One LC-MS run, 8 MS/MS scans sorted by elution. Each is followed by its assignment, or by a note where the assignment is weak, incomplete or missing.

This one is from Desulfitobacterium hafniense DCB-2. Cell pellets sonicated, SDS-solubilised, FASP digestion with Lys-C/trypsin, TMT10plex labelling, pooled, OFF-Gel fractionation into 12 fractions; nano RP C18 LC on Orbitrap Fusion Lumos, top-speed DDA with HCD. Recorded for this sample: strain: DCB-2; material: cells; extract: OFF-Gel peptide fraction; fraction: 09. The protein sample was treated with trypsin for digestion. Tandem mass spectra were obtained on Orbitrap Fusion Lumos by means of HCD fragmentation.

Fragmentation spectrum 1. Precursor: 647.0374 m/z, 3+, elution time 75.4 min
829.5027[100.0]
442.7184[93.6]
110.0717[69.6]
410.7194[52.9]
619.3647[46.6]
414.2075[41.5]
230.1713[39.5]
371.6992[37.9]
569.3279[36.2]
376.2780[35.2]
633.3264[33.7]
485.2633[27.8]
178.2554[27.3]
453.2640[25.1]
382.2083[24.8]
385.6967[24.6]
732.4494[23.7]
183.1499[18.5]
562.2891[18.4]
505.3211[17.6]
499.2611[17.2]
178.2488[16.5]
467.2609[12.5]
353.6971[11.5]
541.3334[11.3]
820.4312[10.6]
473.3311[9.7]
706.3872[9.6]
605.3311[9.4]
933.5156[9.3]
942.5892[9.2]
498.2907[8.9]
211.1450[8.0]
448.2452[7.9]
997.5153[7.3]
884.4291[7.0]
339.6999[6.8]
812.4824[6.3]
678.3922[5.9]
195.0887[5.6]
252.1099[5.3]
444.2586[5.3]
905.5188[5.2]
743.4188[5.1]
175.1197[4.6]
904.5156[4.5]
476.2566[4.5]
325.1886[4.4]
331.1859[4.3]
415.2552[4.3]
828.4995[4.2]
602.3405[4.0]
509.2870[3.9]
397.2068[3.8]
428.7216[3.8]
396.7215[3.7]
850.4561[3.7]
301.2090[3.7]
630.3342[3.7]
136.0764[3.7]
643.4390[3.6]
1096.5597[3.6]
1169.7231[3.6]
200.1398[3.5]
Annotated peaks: y1 (376.2780) | y2 (505.3211) | y3 (619.3647) | y4 (732.4494) | y5 (829.5027) | y5(2+) (415.2552) | y6 (942.5892) | y9 (1169.7231) | b1 (301.2090) | b2 (448.2452) | b3 (562.2891) | b4 (633.3264) | b5(2+) (385.6967) | b6(2+) (414.2075) | b7 (884.4291) | b7(2+) (442.7184) | b8 (997.5153) | b8(2+) (499.2611) | y3-NH3 (602.3405) | y5-NH3 (812.4824) | b3-CH4SO (498.2907) | b4-CH4SO (569.3279) | b5-CH4SO (706.3872) | b7-CH4SO (820.4312) | b8-CH4SO (933.5156) | a4 (605.3311) | int(LP-CO) (183.1499) | int(HG) (195.0887) | int(LP) (211.1450) | int(HGG) (252.1099) | int(PLN) (325.1886) | imm(H) (110.0717) | cleaved tag (230.1713)
Peptide matches:
1) (tmt)-AM(ox)NAHGGILPLNEK(tmt), 99%
Precursor mass error: +7.3 ppm; Matched intensity: 68%; Backbone bonds with an ion: 13 of 13; From protein: RNA binding S1 domain protein (Dhaf_2903, B8FYK3); Protein positions: 225-238; Measured neutral mass: 1938.090 Da

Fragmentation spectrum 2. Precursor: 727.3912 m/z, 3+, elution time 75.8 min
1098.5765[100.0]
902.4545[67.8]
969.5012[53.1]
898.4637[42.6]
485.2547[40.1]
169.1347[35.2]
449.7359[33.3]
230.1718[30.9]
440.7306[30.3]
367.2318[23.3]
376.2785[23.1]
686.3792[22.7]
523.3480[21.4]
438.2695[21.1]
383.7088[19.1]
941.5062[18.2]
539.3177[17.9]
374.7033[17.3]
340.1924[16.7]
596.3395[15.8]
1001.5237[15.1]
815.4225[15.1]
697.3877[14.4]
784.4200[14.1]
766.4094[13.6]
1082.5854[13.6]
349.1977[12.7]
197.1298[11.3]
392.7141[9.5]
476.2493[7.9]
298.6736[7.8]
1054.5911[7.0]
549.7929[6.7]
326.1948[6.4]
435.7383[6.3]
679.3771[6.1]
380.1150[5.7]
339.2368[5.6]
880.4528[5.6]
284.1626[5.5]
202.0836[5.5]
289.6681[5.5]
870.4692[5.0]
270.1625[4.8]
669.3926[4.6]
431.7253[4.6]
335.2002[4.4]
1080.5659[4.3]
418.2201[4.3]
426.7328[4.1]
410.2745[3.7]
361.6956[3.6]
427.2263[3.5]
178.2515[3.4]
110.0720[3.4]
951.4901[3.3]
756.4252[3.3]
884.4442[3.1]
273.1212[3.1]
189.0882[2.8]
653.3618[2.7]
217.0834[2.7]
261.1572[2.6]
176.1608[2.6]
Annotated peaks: y1 (376.2785) | y2 (523.3480) | y3 (686.3792) | y4 (815.4225) | y5 (902.4545) | y6 (1001.5237) | y7 (1098.5765) | y7(2+) (549.7929) | b1 (367.2318) | b2 (438.2695) | b3 (539.3177) | b3(2+) (270.1625) | b4 (596.3395) | b4(2+) (298.6736) | b5 (697.3877) | b5(2+) (349.1977) | b6 (784.4200) | b6(2+) (392.7141) | b7 (898.4637) | b7(2+) (449.7359) | b8 (969.5012) | b8(2+) (485.2547) | b9 (1082.5854) | y5-H2O (884.4442) | y7-H2O (1080.5659) | b3-H2O(2+) (261.1572) | b4-H2O(2+) (289.6681) | b5-H2O (679.3771) | b5-H2O(2+) (340.1924) | b6-H2O (766.4094) | b6-H2O(2+) (383.7088) | b7-H2O (880.4528) | b7-H2O(2+) (440.7306) | b8-H2O (951.4901) | b8-H2O(2+) (476.2493) | a1 (339.2368) | a2 (410.2745) | a5 (669.3926) | a6 (756.4252) | a7 (870.4692) | a8 (941.5062) | a9 (1054.5911) | int(PV-CO) (169.1347) | int(TS) (189.0882) | int(PV) (197.1298) | int(SN) (202.0836) | int(SE) (217.0834) | int(SNA) (273.1212) | int(PVS) (284.1626) | int(SEM(diox)) (380.1150) | imm(H) (110.0720) | cleaved tag (230.1718)
Peptide matches:
1) (tmt)-HATGTSNAIPVSEM(diox)FK(tmt), 90%
Precursor mass error: +7.7 ppm; Matched intensity: 93%; Backbone bonds with an ion: 15 of 15; From protein: ABC transporter substrate-binding protein (Dhaf_1947, B8FR72); Protein positions: 141-156; Measured neutral mass: 2179.152 Da

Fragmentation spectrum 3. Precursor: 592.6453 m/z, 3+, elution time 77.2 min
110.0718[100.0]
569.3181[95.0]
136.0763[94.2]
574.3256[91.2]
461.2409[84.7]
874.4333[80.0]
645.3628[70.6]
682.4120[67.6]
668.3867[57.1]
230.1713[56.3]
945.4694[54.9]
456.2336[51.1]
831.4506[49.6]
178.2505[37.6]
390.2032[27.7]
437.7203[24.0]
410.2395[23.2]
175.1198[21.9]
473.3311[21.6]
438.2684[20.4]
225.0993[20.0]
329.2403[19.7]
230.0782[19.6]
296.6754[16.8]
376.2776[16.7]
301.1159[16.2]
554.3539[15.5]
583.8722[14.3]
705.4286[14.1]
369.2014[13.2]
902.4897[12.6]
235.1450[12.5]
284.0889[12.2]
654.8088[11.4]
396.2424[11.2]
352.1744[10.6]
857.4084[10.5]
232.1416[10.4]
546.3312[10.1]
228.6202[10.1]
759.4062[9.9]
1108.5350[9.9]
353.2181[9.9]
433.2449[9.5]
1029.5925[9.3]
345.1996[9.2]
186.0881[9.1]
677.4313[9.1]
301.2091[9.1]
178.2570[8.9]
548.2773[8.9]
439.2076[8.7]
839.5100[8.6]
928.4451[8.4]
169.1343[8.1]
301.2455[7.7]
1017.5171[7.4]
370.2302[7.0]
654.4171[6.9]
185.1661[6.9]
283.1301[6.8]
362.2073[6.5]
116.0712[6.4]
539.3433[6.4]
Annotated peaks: y1 (175.1198) | y2 (232.1416) | y3 (369.2014) | y4 (456.2336) | y4(2+) (228.6202) | y5 (569.3181) | y6 (668.3867) | y7 (831.4506) | y8 (902.4897) | y9 (1017.5171) | b1 (390.2032) | b2 (461.2409) | b3 (574.3256) | b4 (645.3628) | b5 (759.4062) | b6 (874.4333) | b7 (945.4694) | b8 (1108.5350) | y3-NH3 (352.1744) | y4-NH3 (439.2076) | b6-NH3 (857.4084) | b7-NH3 (928.4451) | a1 (362.2073) | a2 (433.2449) | a3 (546.3312) | int(AN) (186.0881) | int(SH) (225.0993) | int(ND) (230.0782) | int(AND) (301.1159) | imm(H) (110.0718) | imm(Y) (136.0763) | cleaved tag (230.1713)
Peptide matches:
1) (tmt)-C(cam)ALANDAYVLSHGR, 99%
Precursor mass error: +8.6 ppm; Matched intensity: 71%; Backbone bonds with an ion: 13 of 13; From protein: ABC transporter related (Dhaf_4465, B8FVR6); Protein positions: 549-562; Measured neutral mass: 1774.914 Da

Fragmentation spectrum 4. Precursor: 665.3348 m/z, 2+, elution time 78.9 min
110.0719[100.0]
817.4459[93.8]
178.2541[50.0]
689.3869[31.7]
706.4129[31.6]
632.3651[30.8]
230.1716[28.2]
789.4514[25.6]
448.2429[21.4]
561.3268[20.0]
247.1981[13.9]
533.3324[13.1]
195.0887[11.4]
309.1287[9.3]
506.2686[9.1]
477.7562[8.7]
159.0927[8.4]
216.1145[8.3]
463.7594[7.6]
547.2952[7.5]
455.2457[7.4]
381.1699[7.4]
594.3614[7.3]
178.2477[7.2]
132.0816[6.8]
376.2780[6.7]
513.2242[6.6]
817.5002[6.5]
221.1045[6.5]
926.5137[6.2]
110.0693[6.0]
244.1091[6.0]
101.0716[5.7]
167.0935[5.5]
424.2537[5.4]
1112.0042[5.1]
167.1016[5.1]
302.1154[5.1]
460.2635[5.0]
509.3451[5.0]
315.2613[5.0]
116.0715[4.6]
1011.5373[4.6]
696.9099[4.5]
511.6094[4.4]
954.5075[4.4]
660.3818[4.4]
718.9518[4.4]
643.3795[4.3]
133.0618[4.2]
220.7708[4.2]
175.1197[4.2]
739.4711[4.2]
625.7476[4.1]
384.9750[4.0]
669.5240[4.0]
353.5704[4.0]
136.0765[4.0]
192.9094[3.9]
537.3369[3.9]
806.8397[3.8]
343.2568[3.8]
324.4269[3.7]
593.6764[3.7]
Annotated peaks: y1 (133.0618) | y4 (513.2242) | b1 (448.2429) | b2 (561.3268) | b3 (632.3651) | b4 (689.3869) | b5 (817.4459) | b6 (954.5075) | b6(2+) (477.7562) | b7 (1011.5373) | b7(2+) (506.2686) | y2-NH3 (302.1154) | a2 (533.3324) | a5 (789.4514) | a6 (926.5137) | int(HG-CO) (167.0935) | int(HG) (195.0887) | int(GW-CO) (216.1145) | int(GW) (244.1091) | int(HGW) (381.1699) | imm(Q) (101.0716) | imm(H) (110.0719) | imm(W) (159.0927) | cleaved tag (230.1716)
Peptide matches:
1) (tmt)-W(diox)LAGQHGWN, 90%
Precursor mass error: +6.4 ppm; Matched intensity: 62%; Backbone bonds with an ion: 8 of 8; From protein: Putative formate dehydrogenase formation protein FdhE (Dhaf_4268, B8FUK3); Protein positions: 234-242; Measured neutral mass: 1328.655 Da

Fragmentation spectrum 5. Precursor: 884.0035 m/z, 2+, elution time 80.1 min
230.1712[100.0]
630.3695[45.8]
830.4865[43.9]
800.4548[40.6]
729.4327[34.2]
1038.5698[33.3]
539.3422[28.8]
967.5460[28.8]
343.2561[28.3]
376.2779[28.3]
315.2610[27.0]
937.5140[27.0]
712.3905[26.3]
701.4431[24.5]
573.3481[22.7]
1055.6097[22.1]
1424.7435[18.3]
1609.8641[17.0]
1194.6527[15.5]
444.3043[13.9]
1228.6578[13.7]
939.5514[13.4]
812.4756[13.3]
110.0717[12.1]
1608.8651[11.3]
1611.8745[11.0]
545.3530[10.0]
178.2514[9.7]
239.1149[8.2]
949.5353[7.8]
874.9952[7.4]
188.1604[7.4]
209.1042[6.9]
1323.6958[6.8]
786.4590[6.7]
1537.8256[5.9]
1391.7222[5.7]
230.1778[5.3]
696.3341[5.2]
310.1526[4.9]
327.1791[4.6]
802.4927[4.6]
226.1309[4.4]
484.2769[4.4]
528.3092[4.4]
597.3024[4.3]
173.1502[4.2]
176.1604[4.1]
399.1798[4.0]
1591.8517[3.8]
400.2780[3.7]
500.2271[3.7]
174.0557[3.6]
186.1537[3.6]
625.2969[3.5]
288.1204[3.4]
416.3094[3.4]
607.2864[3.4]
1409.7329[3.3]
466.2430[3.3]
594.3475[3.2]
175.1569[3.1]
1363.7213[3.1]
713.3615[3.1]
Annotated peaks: y1 (376.2779) | y2 (539.3422) | y4 (800.4548) | y5 (937.5140) | y8 (1194.6527) | y9 (1323.6958) | y10 (1424.7435) | b1 (343.2561) | b2 (444.3043) | b3 (573.3481) | b4 (630.3695) | b5 (729.4327) | b6 (830.4865) | b7 (967.5460) | b7(2+) (484.2769) | b9 (1228.6578) | b10 (1391.7222) | y3-NH3 (712.3905) | b6-H2O (812.4756) | b7-H2O (949.5353) | a1 (315.2610) | a2 (416.3094) | a3 (545.3530) | a5 (701.4431) | a6 (802.4927) | a7 (939.5514) | a10 (1363.7213) | precursor-H2O(2+) (874.9952) | int(HA) (209.1042) | int(TH) (239.1149) | int(TEG) (288.1204) | int(THA) (310.1526) | int(HAW(kyn)) (399.1798) | int(THAW(kyn)) (500.2271) | imm(H) (110.0717) | cleaved tag (230.1712)
Peptide matches:
1) (tmt)-ITEGVTHAW(kyn)YK(tmt), 90%
Precursor mass error: +8.8 ppm; Matched intensity: 78%; Backbone bonds with an ion: 9 of 10; From protein: Hydrogen:quinone oxidoreductase (Dhaf_2742, B8FWF6); Protein positions: 298-308; Measured neutral mass: 1765.992 Da

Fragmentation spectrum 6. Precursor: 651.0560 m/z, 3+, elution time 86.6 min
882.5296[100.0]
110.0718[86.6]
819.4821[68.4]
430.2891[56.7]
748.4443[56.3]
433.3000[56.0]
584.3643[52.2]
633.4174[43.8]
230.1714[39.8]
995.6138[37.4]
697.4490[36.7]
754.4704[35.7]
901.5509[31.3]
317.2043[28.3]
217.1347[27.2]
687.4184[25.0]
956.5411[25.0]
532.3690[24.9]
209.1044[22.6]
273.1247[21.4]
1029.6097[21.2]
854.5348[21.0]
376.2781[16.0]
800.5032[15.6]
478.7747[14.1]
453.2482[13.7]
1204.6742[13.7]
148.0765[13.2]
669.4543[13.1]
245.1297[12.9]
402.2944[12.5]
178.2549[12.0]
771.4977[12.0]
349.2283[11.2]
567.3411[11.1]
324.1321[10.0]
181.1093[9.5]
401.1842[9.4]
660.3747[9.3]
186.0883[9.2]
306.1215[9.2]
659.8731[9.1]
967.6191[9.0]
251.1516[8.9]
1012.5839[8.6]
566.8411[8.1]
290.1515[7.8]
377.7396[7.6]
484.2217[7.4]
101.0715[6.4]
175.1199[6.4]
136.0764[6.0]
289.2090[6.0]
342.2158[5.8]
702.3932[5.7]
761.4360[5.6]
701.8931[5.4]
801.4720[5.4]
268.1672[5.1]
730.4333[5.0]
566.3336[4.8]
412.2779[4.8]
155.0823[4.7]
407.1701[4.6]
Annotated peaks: y1 (376.2781) | y2 (433.3000) | y3 (532.3690) | y4 (633.4174) | y5 (748.4443) | y6 (819.4821) | y7 (956.5411) | y7(2+) (478.7747) | y13(2+) (761.4360) | b1 (317.2043) | b2 (430.2891) | b4 (584.3643) | b5 (697.4490) | b6 (754.4704) | b7 (882.5296) | b8 (995.6138) | b9(2+) (566.8411) | b11(2+) (659.8731) | y5-H2O (730.4333) | y6-H2O (801.4720) | b2-H2O (412.2779) | a1 (289.2090) | a2 (402.2944) | a5 (669.4543) | a7 (854.5348) | a8 (967.6191) | int(PG) (155.0823) | int(HA-CO) (181.1093) | int(GQ) (186.0883) | int(HA) (209.1044) | int(IH) (251.1516) | int(LPG) (268.1672) | int(HAD) (324.1321) | int(PGLGQ) (453.2482) | int(PGLGQI) (566.3336) | imm(Q) (101.0715) | imm(H) (110.0718) | cleaved tag (230.1714) | b9(2+) 13C (567.3411) | b11(2+) 13C (660.3747)
Peptide matches:
1) (tmt)-SLPGLGQIHADTVGK(tmt), 99%
Precursor mass error: +8.1 ppm; Matched intensity: 77%; Backbone bonds with an ion: 13 of 14; From protein: Hydrogenase (NiFe) small subunit HydA (Dhaf_2743, B8FWF7); Protein positions: 314-328; Measured neutral mass: 1950.146 Da

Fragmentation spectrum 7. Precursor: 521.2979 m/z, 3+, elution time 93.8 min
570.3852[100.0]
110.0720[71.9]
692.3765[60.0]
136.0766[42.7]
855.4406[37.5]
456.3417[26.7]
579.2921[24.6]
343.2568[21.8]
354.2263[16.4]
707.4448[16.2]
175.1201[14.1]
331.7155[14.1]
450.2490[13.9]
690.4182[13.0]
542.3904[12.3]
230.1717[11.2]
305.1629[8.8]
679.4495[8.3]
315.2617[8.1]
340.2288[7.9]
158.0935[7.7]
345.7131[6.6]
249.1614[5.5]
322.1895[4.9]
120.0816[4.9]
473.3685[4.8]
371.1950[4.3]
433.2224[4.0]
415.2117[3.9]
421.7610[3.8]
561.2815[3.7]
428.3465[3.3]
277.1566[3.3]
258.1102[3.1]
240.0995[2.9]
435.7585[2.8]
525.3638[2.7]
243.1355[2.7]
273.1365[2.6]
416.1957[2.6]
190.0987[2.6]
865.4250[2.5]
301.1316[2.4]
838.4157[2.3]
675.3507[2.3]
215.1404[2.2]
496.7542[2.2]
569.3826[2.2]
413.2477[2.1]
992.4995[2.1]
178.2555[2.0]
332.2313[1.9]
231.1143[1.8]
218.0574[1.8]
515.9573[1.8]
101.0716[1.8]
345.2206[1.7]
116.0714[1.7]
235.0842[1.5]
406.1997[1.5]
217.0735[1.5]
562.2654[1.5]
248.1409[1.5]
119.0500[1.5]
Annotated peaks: y1 (175.1201) | y2 (322.1895) | y3 (450.2490) | y4 (579.2921) | y5 (692.3765) | y6 (855.4406) | y7 (992.4995) | y7(2+) (496.7542) | b1 (343.2568) | b2 (456.3417) | b3 (570.3852) | b4 (707.4448) | b4(2+) (354.2263) | b5(2+) (435.7585) | y1-NH3 (158.0935) | y2-NH3 (305.1629) | y3-NH3 (433.2224) | y4-H2O (561.2815) | y4-NH3 (562.2654) | y5-NH3 (675.3507) | y6-NH3 (838.4157) | b4-NH3 (690.4182) | b4-H2O(2+) (345.2206) | b4-NH3(2+) (345.7131) | a1 (315.2617) | a2 (428.3465) | a3 (542.3904) | a4 (679.4495) | int(LE-CO) (215.1404) | int(EQ-H2O) (240.0995) | int(LE) (243.1355) | int(YL-CO) (249.1614) | int(EQ) (258.1102) | int(HY-CO) (273.1365) | int(YL) (277.1566) | int(HY) (301.1316) | int(LEQ) (371.1950) | int(YLE) (406.1997) | imm(Q) (101.0716) | imm(H) (110.0720) | imm(F) (120.0816) | imm(Y) (136.0766) | cleaved tag (230.1717)
Peptide matches:
1) (tmt)-LLNHYLEQFR, 99%
Precursor mass error: +6.6 ppm; Matched intensity: 90%; Backbone bonds with an ion: 9 of 9; From protein: Oligopeptidase F (Dhaf_3050, B8G012); Protein positions: 446-455; Measured neutral mass: 1560.872 Da

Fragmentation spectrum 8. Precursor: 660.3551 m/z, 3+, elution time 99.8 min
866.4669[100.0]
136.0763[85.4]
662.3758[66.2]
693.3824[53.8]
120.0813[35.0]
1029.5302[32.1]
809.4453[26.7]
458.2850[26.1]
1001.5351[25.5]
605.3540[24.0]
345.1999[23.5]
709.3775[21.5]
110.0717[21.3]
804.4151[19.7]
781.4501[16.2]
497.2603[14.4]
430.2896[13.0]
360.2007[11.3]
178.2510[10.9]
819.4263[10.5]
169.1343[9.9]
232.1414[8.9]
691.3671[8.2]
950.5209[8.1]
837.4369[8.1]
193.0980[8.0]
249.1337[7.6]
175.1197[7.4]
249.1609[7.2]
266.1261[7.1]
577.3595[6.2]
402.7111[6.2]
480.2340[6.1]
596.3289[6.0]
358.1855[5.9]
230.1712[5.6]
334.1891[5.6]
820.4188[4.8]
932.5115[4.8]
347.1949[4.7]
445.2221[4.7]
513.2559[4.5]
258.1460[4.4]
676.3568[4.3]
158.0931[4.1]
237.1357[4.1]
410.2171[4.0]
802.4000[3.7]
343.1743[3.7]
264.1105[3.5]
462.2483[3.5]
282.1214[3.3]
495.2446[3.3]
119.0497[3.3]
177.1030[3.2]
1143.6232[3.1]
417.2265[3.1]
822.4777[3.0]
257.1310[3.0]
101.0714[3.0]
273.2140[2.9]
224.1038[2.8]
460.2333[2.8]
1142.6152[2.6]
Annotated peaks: y1 (175.1197) | y2 (232.1414) | y3 (360.2007) | y4 (497.2603) | y4(2+) (249.1337) | y5 (596.3289) | y6 (709.3775) | y7 (837.4369) | y8 (950.5209) | b1 (345.1999) | b2 (458.2850) | b3 (605.3540) | b4 (662.3758) | b5 (809.4453) | b6 (866.4669) | b7 (1029.5302) | b8 (1142.6152) | y1-NH3 (158.0931) | y3-NH3 (343.1743) | y4-NH3 (480.2340) | a2 (430.2896) | a3 (577.3595) | a5 (781.4501) | a7 (1001.5351) | int(VH) (237.1357) | int(HQ) (266.1261) | imm(Q) (101.0714) | imm(H) (110.0717) | imm(F) (120.0813) | imm(Y) (136.0763) | cleaved tag (230.1712) | b8 13C (1143.6232)
Peptide matches:
1) (tmt)-DIFGFGYIQP(ox)VHQGR, 25%
Measured neutral mass: 1978.043 Da